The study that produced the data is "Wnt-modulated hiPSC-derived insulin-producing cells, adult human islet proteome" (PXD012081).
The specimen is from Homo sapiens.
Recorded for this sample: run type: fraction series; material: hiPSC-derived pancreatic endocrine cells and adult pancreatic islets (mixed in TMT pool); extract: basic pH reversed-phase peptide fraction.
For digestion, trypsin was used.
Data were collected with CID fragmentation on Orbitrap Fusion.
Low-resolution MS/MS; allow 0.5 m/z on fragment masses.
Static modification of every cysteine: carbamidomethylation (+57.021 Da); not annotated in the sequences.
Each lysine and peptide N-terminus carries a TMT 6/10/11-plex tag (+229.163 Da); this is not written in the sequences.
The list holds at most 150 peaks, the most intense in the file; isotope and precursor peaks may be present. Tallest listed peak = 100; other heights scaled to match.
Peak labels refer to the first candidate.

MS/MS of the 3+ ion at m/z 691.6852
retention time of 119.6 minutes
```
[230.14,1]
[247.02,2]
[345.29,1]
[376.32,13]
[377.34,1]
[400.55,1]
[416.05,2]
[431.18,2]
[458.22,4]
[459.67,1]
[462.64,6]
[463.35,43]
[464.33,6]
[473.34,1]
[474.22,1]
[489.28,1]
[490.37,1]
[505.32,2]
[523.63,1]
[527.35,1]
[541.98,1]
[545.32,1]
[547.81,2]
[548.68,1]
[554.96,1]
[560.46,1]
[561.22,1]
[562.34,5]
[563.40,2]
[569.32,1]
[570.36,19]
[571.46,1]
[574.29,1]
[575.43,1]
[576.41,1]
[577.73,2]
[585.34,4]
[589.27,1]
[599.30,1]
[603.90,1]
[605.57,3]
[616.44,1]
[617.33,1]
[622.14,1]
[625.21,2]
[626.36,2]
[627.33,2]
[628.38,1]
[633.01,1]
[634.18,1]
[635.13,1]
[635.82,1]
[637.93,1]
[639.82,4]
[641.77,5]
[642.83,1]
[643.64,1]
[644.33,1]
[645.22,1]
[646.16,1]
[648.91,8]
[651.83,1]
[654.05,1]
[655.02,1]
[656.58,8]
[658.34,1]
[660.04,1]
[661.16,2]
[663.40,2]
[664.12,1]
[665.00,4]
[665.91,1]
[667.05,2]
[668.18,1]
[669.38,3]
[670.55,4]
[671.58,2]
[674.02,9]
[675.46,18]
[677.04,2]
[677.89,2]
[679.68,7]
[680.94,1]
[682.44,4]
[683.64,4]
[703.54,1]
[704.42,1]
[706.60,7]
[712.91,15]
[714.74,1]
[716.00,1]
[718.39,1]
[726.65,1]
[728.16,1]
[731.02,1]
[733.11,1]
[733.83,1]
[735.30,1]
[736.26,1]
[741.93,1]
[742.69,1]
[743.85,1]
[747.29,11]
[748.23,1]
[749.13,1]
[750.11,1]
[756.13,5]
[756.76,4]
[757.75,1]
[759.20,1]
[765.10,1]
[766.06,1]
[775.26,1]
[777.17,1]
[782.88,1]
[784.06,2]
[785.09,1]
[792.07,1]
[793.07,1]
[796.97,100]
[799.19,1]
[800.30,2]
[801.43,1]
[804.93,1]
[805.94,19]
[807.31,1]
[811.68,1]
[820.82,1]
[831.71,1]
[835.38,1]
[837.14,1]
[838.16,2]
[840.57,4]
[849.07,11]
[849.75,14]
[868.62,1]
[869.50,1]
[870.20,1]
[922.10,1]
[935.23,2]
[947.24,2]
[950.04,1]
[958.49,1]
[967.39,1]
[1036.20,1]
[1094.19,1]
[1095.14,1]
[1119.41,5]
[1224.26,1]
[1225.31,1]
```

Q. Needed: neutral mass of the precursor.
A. The calculation (m/z − 1.00728) × 3 returns 2072.034 Da.

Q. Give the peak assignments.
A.
- b13-18^2, 796.97
- y2, 463.35
- b13^2, 805.94
- b10-18^2, 675.46
- b11^2, 712.91
- b14^2, 849.75
- y1, 376.32
- b12-18^2, 747.29
- b9^2, 648.91
- y5, 706.60
- y2 isotope, 464.33
- y3, 562.34
- b9-18^2, 639.82
- b14-18^2, 840.57
- b2, 458.22
- b4, 669.38
- b8^2, 605.57
- y3 isotope, 563.40
- y1 isotope, 377.34

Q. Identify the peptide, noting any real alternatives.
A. DIPNMFM[+15.9949]DSAGSVSK
Estimated confidence: good
Other possibilities: DIPNM[+15.9949]FMDSAGSVSK - speculative

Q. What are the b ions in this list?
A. b2, b4, b8, b9, b11, b13 and b14.